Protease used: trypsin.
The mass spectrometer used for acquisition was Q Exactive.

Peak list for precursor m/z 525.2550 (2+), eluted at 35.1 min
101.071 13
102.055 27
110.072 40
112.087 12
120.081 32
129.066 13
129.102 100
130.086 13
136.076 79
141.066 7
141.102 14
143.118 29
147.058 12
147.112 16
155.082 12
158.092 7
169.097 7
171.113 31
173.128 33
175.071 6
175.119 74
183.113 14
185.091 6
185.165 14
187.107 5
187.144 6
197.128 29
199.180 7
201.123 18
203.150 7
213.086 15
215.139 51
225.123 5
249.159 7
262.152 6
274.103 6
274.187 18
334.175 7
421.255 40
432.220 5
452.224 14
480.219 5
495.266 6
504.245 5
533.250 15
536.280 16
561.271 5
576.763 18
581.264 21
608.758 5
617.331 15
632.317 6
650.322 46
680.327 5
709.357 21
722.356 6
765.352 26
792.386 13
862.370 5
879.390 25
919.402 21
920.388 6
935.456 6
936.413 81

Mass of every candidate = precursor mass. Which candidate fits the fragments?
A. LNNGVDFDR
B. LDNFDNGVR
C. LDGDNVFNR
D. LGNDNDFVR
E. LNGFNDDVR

D
Matched b and y fragment ions: 2 for A, 3 for B, 2 for C, 9 for D and 6 for E.

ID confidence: very high, 99%
What each peak is: 936.41: y8, 175.12: y1, 650.32: y5, 421.26: y3, 120.08: immonium F, 171.11: b2, 143.12: a2, 765.35: y6, 879.39: y7, 274.19: y2, 536.28: y4, 112.09: immonium R-NH3, 158.09: y1-NH3, 632.32: y5-H2O, 862.37: y7-NH3